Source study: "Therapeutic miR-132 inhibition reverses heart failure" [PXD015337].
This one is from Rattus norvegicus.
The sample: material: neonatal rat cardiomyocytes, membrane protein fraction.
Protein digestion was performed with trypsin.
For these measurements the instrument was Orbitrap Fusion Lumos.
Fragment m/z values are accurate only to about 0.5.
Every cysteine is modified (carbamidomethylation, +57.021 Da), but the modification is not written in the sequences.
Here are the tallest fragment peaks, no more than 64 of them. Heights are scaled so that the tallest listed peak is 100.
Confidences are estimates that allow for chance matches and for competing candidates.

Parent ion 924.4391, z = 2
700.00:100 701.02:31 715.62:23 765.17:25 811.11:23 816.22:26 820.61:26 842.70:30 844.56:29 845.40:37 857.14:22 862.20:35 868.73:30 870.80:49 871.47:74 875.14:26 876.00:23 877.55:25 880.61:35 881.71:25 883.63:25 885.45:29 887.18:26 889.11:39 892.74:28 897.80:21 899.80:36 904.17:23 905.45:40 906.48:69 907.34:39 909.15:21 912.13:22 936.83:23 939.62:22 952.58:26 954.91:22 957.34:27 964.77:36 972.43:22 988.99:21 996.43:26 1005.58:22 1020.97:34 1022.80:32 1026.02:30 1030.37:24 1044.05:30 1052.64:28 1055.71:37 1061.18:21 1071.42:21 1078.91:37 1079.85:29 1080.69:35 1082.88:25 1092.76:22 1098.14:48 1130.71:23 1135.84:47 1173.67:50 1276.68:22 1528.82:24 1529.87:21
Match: EVTLENQLQNMEVTEA (toss-up)
Labelled peaks: y11 at 1276.68, b9 at 1055.71, b13 at 1528.82, b13 13C at 1529.87